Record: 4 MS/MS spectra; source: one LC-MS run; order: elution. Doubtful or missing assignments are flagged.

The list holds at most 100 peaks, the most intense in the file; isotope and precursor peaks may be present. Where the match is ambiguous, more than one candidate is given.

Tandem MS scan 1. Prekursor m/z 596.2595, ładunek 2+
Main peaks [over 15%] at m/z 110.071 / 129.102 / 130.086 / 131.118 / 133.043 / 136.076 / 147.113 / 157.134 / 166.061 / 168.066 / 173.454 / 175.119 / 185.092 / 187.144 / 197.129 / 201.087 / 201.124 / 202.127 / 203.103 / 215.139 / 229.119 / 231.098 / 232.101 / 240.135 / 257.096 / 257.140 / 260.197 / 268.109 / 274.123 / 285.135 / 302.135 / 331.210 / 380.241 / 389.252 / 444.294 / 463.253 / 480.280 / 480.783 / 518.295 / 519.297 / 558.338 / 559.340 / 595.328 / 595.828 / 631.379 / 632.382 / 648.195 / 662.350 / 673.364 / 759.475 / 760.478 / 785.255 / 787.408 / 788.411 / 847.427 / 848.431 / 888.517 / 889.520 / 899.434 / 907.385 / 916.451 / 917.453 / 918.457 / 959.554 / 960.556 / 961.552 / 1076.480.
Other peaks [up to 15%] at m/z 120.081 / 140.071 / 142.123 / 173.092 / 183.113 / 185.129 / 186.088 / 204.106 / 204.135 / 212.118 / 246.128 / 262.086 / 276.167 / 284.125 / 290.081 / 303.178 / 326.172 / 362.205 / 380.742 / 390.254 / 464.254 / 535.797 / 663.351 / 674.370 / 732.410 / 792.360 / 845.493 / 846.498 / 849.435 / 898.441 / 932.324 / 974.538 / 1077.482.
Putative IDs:
1. FHN(+0.98)GNDMDIK (confidence 0.70)
Assigned peaks: 147.113 y_1, 260.197 y_2, 792.360 y_7, 907.385 y_8, 285.135 b_2, 932.324 b_8, 129.102 y_1-H2O, 130.086 y_1-NH3, 257.140 a_2, 110.071 imm H, 120.081 imm F

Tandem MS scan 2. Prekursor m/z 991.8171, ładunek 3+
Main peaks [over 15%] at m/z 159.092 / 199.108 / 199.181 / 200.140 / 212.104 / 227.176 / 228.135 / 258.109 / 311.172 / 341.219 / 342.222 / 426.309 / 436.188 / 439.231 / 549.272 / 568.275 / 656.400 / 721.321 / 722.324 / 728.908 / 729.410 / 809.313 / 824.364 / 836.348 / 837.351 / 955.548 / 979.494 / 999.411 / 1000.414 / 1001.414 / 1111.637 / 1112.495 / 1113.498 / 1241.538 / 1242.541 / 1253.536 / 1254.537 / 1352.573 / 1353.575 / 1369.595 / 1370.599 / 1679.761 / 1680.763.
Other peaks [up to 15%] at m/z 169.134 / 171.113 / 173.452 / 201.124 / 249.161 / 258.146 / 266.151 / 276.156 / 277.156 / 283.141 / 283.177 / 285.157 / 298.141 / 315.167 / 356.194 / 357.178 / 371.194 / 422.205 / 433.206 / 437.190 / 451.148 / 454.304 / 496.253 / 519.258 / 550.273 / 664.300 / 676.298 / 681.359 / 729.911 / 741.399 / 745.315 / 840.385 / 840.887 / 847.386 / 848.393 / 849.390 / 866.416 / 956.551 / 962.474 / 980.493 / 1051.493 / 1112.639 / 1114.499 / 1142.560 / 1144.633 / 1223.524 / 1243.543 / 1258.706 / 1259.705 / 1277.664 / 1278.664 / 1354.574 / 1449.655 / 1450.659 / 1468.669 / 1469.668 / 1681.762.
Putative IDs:
1. IINISSM(+15.99)YGINAPNVQELYDGDLC(+57.02)EK via the M+1 peak (confidence 0.80)
2. IINISSM(+15.99)YGIN(+0.98)APNVQELYDGDLC(+57.02)EK (confidence 0.05)
Source protein: Oxidoreductase, short chain dehydrogenase/reductase family protein (HMPREF0397_1946, D5RFG1); Taxon: Fusobacterium nucleatum
Assigned peaks (top candidate): 276.156 y_2, 436.188 y_3, 549.272 y_4, 664.300 y_5, 721.321 y_6, 836.348 y_7, 999.411 y_8, 1112.495 y_9, 1241.538 y_10, 1369.595 y_11, 1468.669 y_12, 1679.761 y_14, 840.385 y_14++, 227.176 b_2, 341.219 b_3, 454.304 b_4, 258.146 y_2-H2O, 1223.524 y_10-H2O, 1352.573 y_11-NH3, 676.298 y_11-H2O++, 1450.659 y_12-H2O, 199.181 a_2, 426.309 a_4, 171.113 int. GI, 200.140 int. IN-CO, 201.124 int. IS, 212.104 int. PN, 228.135 int. IN, 249.161 int. LY-CO, 258.109 int. QE, 277.156 int. LY, 283.141 int. NAP, 285.157 int. GIN, 311.172 int. PNV, 315.167 int. NIS, 356.194 int. GINA, 357.178 int. VQE, 371.194 int. QEL, 439.231 int. PNVQ, 451.148 int. YDGD, 568.275 int. PNVQE, 681.359 int. PNVQEL, 342.222 b_3 iso1, 437.190 y_3 iso1, 550.273 y_4 iso1, 722.324 y_6 iso1, 837.351 y_7 iso1, 840.887 y_14++ iso1, 1000.414 y_8 iso1, 1001.414 y_8 iso2, 1113.498 y_9 iso1, 1114.499 y_9 iso2, 1242.541 y_10 iso1, 1243.543 y_10 iso2, 1353.575 y_11-NH3 iso1, 1354.574 y_11-NH3 iso2, 1370.599 y_11 iso1, 1469.668 y_12 iso1, 1680.763 y_14 iso1, 1681.762 y_14 iso2

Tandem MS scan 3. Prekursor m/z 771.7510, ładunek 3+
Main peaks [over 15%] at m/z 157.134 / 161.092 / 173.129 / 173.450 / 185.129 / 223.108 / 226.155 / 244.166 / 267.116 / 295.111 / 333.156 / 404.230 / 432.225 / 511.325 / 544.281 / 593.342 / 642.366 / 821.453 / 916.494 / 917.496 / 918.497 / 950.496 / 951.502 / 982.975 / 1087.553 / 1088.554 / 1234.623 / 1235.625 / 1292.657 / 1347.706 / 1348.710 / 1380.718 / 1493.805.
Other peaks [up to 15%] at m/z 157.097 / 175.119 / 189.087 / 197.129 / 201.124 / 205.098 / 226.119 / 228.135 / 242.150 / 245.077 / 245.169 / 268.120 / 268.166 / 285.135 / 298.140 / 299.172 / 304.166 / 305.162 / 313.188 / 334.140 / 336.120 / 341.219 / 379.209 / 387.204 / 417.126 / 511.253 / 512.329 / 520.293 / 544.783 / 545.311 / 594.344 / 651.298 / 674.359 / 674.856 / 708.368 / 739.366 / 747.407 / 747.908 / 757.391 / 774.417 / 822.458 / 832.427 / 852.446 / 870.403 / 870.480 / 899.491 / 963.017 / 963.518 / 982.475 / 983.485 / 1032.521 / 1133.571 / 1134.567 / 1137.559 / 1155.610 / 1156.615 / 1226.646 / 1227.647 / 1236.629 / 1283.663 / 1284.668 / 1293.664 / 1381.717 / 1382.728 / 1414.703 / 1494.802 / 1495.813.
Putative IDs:
1. LAVGAGFVIAM(+57.02)AGDIIDMPGLPK (confidence 0.50)
2. (+57.02)-LAVGAGFVIAMAGDIIDMPGLPK (confidence 0.15)
Assigned peaks (top candidate): 244.166 y_2, 511.325 y_5, 642.366 y_6, 757.391 y_7, 870.480 y_8, 1155.610 y_11, 1226.646 y_12, 1414.703 y_13, 185.129 b_2, 341.219 b_4, 226.155 y_2-H2O, 157.134 a_2, 228.135 int. AVG, 268.166 int. PGL, 299.172 int. AVGA, 304.166 int. GFV, 333.156 int. GAGF, 245.169 y_2 iso1, 512.329 y_5 iso1, 1156.615 y_11 iso1, 1227.647 y_12 iso1

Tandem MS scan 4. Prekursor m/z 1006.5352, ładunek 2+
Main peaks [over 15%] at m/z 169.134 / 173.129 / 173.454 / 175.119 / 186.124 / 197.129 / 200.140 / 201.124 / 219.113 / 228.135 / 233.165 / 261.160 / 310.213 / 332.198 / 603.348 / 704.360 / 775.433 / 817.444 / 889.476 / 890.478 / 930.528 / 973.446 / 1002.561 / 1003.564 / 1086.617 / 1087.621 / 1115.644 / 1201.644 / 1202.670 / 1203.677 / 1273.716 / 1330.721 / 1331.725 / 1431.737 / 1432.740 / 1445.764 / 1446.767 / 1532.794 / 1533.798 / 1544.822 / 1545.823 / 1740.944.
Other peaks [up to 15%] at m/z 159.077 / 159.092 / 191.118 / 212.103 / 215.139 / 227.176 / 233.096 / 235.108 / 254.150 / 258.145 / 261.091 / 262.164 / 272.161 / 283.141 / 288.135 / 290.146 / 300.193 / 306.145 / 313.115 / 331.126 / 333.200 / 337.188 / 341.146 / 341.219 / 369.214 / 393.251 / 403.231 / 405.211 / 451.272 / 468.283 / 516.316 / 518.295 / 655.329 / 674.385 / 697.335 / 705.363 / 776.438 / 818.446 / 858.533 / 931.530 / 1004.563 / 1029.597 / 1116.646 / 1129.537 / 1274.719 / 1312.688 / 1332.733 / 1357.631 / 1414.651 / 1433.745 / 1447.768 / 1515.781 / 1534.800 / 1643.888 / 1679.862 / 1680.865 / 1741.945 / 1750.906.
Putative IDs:
1. IFAFSN(+0.98)GASILNTASIIDR via the M+1 peak (confidence 0.90)
Explained intensity: 55%; Source protein: Heptosyltransferase (HMPREF0397_2063, D5RFS8); Taxon: Fusobacterium nucleatum
Assigned peaks: 175.119 y_1, 290.146 y_2, 403.231 y_3, 516.316 y_4, 603.348 y_5, 674.385 y_6, 775.433 y_7, 889.476 y_8, 1002.561 y_9, 1115.644 y_10, 1202.670 y_11, 1273.716 y_12, 1445.764 y_14, 1532.794 y_15, 1679.862 y_16, 1750.906 y_17, 261.160 b_2, 332.198 b_3, 1515.781 y_15-NH3, 233.165 a_2, 159.077 int. AS, 173.129 int. SI-CO, 191.118 int. FA-CO, 200.140 int. LN-CO, 201.124 int. SI, 219.113 int. FA, 227.176 int. IL, 228.135 int. LN, 235.108 int. FS, 254.150 int. ASI-H2O, 272.161 int. ASI, 288.135 int. AFS-H2O, 306.145 int. AFS, 331.126 int. SN(+0.98)GA, 341.219 int. ILN, 262.164 b_2 iso1, 333.200 b_3 iso1, 776.438 y_7 iso1, 890.478 y_8 iso1, 1003.564 y_9 iso1, 1004.563 y_9 iso2, 1116.646 y_10 iso1, 1203.677 y_11 iso1, 1274.719 y_12 iso1, 1446.767 y_14 iso1, 1447.768 y_14 iso2, 1533.798 y_15 iso1, 1534.800 y_15 iso2, 1680.865 y_16 iso1

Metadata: Derived from Fusobacterium nucleatum subsp. nucleatum ATCC 23726. Conditions of this sample: strain: ATCC 23726; material: cells; genome: NZ_CP028109.1. The enzyme used for digestion was trypsin. Instrument: Orbitrap Fusion; fragmentation: HCD.